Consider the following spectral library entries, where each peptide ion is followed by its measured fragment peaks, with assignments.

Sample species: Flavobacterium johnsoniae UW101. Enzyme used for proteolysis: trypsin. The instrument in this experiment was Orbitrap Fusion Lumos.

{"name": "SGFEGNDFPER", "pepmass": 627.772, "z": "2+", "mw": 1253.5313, "msms": [[113.55, 1], [117.07, 3, "a2"], [117.12, 2], [119.92, 2], [120.08, 100, "F immonium"], [121.13, 2], [121.78, 2], [129.10, 15], [130.09, 2], [130.49, 2], [136.07, 9], [139.67, 2], [145.00, 3], [145.06, 4, "b2"], [147.11, 8], [149.21, 2], [175.12, 15, "y1"], [177.10, 8, "int GF-CO"], [178.22, 3], [187.95, 3], [199.18, 4], [205.10, 4, "int GF"], [216.38, 2], [219.12, 3], [226.12, 2], [227.17, 3], [230.13, 2], [236.53, 2], [247.11, 4], [249.12, 11, "int FE-CO"], [249.16, 12], [253.17, 11], [258.14, 2], [274.12, 4, "b3-H2O"], [277.12, 13, "int FE"], [283.10, 4], [288.76, 2], [292.13, 18, "b3"], [294.18, 5], [302.38, 2], [332.89, 2], [334.14, 3, "int GFE"], [359.46, 3], [384.19, 8, "y3-NH3"], [398.13, 5], [401.21, 44, "y3"], [421.17, 4, "b4"], [494.26, 4], [496.27, 3], [531.18, 3], [548.28, 53, "y4"], [626.05, 3], [663.31, 15, "y5"], [755.41, 4], [777.35, 16, "y6"], [817.35, 5, "y7-NH3"], [834.37, 99, "y7"], [892.47, 4], [903.44, 3], [937.37, 2], [937.54, 3], [945.40, 17, "y8-H2O"], [958.53, 17], [959.44, 3], [963.41, 59, "y8"], [978.41, 10], [1110.48, 5, "y9"], [1141.72, 3]]}
Est. probability: 99%

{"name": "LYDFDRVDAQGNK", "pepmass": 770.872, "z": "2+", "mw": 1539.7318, "msms": [[130.51, 13], [136.08, 48, "Y immonium"], [139.20, 14], [141.98, 14], [147.11, 40, "y1"], [147.63, 14], [179.48, 15], [185.16, 24], [188.62, 19], [192.92, 17], [197.29, 15], [213.16, 53], [226.12, 17], [249.16, 100, "a2"], [253.86, 17], [261.16, 24, "y2"], [268.17, 21], [272.23, 17], [277.15, 18, "b2"], [299.62, 18], [307.85, 17], [315.24, 17], [318.18, 71, "y3"], [344.48, 20], [349.12, 20], [417.32, 19], [487.30, 23], [490.43, 19], [517.27, 39, "y5"], [575.28, 25, "y10^2"], [615.82, 26], [616.33, 49], [665.36, 34], [714.33, 41, "y12^2"], [753.36, 22], [990.48, 22], [1024.48, 79, "b8"], [1095.51, 34, "b9"], [1115.62, 31], [1195.57, 25, "a10"], [1223.57, 50, "b10"], [1230.65, 54], [1264.60, 29, "y11"], [1265.58, 24], [1280.59, 55, "b11"], [1329.71, 42], [1394.65, 26, "b12"], [1395.63, 36]]}
Est. probability: 99%

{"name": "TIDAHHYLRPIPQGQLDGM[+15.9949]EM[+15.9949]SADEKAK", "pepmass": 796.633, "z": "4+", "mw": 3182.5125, "msms": [[175.76, 12], [178.04, 12], [183.52, 14], [187.14, 76, "a2"], [189.00, 13], [202.92, 13], [203.89, 14], [218.15, 24, "y2"], [223.47, 12], [226.12, 15, "int PQ"], [245.08, 14, "int DE"], [290.60, 13], [330.17, 20, "b3"], [365.69, 21, "y7-H2O^2"], [400.11, 14], [475.29, 27, "y4"], [503.73, 20, "y9-H2O^2"], [510.27, 22, "a5"], [538.26, 18, "b5"], [539.96, 25], [590.31, 34, "y5"], [600.09, 17], [639.31, 15, "int PQGQLD"], [659.36, 42, "b11^2"], [661.35, 39, "y6"], [666.01, 19], [675.32, 20, "b6"], [730.37, 18, "y7-H2O"], [748.38, 78, "y7"], [764.41, 29], [771.91, 32, "b13^2"], [776.14, 16], [776.38, 29], [780.89, 61], [781.14, 27], [781.65, 17], [800.42, 23, "b14^2"], [800.92, 26, "b14^2 iso1"], [805.05, 16], [831.41, 23, "y8-CH4SO"], [850.46, 14], [861.76, 35], [864.45, 75, "b15^2"], [871.44, 17], [883.08, 17], [886.45, 15], [895.42, 41, "y8"], [921.50, 27], [969.47, 36], [978.50, 43, "b17^2"], [979.01, 70, "b17^2 iso1"], [1007.02, 47, "b18^2"], [1007.52, 100, "b18^2 iso1"], [1024.46, 29, "y9"], [1049.04, 24], [1080.53, 24, "b19^2"], [1081.03, 38, "b19^2 iso1"], [1145.56, 21], [1228.51, 16, "y11"], [1317.71, 35, "b11"]]}
Est. probability: 99%

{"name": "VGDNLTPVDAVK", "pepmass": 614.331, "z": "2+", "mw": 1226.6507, "msms": [[120.08, 2], [129.10, 10, "a2"], [130.09, 5, "y1-NH3"], [136.07, 1], [147.11, 13, "y1"], [157.10, 10, "b2"], [169.10, 6], [169.13, 4, "int PV-CO"], [173.05, 2, "int GD"], [183.11, 2], [197.13, 5, "int PV"], [200.14, 5, "int NL-CO"], [202.08, 2, "int DN-CO"], [212.07, 2], [225.16, 2], [228.13, 4, "int NL"], [230.08, 10, "int DN"], [244.17, 2], [246.18, 5, "y2"], [259.10, 2], [269.09, 2], [272.12, 10, "b3"], [282.18, 2], [286.14, 2, "int VDA"], [287.10, 12, "int GDN"], [311.17, 2], [312.15, 11, "int PVD"], [314.69, 2, "y6^2"], [317.22, 11, "y3"], [337.15, 1], [340.19, 2], [341.14, 14], [343.16, 3, "int DNL"], [355.16, 3], [355.20, 2], [358.17, 2, "a4"], [369.14, 11, "b4-NH3"], [372.19, 8], [382.17, 2], [383.19, 21, "int PVDA"], [386.17, 8, "b4"], [400.18, 7, "int GDNL"], [409.17, 2], [413.20, 3, "int TPVD"], [426.23, 1, "int NLTP"], [427.18, 2], [432.24, 14, "y4"], [436.22, 3], [438.20, 2], [440.21, 2], [453.24, 2], [454.23, 18], [454.26, 5], [456.21, 2], [466.19, 4], [466.23, 3], [469.20, 2], [471.26, 7, "a5"], [481.24, 1, "b5-H2O"], [482.22, 6, "b5-NH3"], [482.26, 13, "int PVDAV"], [484.20, 3], [484.24, 9], [499.25, 7, "b5"], [501.23, 3], [527.77, 2], [531.31, 3, "y5"], [537.27, 2], [547.28, 2], [555.27, 2], [555.31, 3], [555.79, 2, "y11-H2O^2"], [565.26, 4], [565.30, 2], [582.29, 5, "b6-H2O"], [583.27, 3, "b6-NH3"], [583.31, 6], [596.82, 3], [597.32, 3], [600.30, 3, "b6"], [605.33, 2, "precursor-H2O^2"], [605.82, 2, "precursor-NH3^2"], [610.35, 3, "y6-H2O"], [628.36, 100, "y6"], [685.39, 8], [711.40, 5, "y7-H2O"], [729.41, 84, "y7"], [824.49, 3, "y8-H2O"], [842.50, 18, "y8"], [939.51, 3, "y9-NH3"], [956.54, 12, "y9"], [964.47, 2, "b10-H2O"], [965.46, 2, "b10-NH3"], [1054.54, 3, "y10-NH3"], [1071.56, 7, "y10"], [1093.55, 2], [1110.58, 2, "y11-H2O"], [1111.56, 7, "y11-NH3"], [1128.59, 26, "y11"], [1139.55, 2]]}
Est. probability: 99%

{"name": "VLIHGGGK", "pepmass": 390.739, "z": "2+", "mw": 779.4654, "msms": [[86.10, 79, "L/I immonium"], [86.10, 14], [96.01, 9], [97.06, 9], [97.22, 8], [105.17, 10], [110.07, 44, "H immonium"], [115.07, 9], [115.28, 10], [116.12, 9], [122.39, 12], [129.10, 31, "y1-H2O"], [135.03, 12], [141.47, 16], [143.41, 12], [146.23, 15], [148.80, 14], [167.25, 12], [183.76, 15], [184.75, 12], [185.16, 59, "a2"], [195.09, 19, "int HG"], [208.41, 14], [213.16, 28, "b2"], [224.08, 16], [228.12, 27, "y5^2"], [246.65, 19], [251.15, 34, "int IH"], [261.15, 21, "y3"], [318.18, 100, "y4"], [455.24, 83, "y5"], [494.55, 16], [568.32, 31, "y6"], [681.40, 36, "y7"]]}
Est. probability: 99%

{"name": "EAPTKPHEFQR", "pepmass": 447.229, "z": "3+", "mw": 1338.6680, "msms": [[118.39, 1], [118.57, 1], [126.89, 2], [127.09, 2], [129.10, 40], [136.08, 3], [138.07, 2], [141.10, 2], [145.41, 1], [155.07, 2], [155.08, 34], [158.09, 2, "y1-NH3"], [163.25, 2], [166.06, 3], [170.06, 1], [171.11, 12, "int PT-CO"], [173.09, 29, "a2"], [175.12, 14, "y1"], [178.13, 2], [183.08, 11, "b2-H2O"], [192.35, 2], [196.47, 2], [199.11, 6, "int PT"], [201.09, 3, "b2"], [212.14, 6, "int TK-H2O"], [223.15, 28], [223.38, 2], [226.12, 2], [226.15, 2, "int KP"], [230.15, 16, "int TK"], [231.11, 2], [235.12, 10, "int PH"], [240.13, 3], [249.11, 2], [251.15, 22], [267.16, 5], [281.16, 3], [303.18, 4, "y2"], [304.18, 5], [309.19, 2, "int PTK-H2O"], [314.47, 2], [322.19, 2], [327.20, 4, "int PTK"], [334.96, 2], [345.68, 3], [358.20, 2], [358.68, 18, "y5^2"], [363.67, 5], [374.53, 3], [380.54, 40, "y9^3"], [407.20, 44, "y6^2"], [450.24, 18, "y3"], [455.22, 4], [462.25, 3, "y7-H2O^2"], [464.26, 4, "int TKPH"], [471.25, 12, "y7^2"], [521.77, 17, "y8^2"], [526.77, 5], [570.30, 12, "y9^2"], [573.30, 5], [579.29, 29, "y4"], [626.32, 2], [644.33, 50], [713.39, 2], [716.35, 17, "y5"], [757.42, 28], [786.13, 2], [796.37, 3, "y6-NH3"], [813.40, 100, "y6"], [924.46, 2], [941.49, 5, "y7"], [1042.54, 5, "y8"], [1051.55, 2], [1098.37, 2]]}
Est. probability: 99%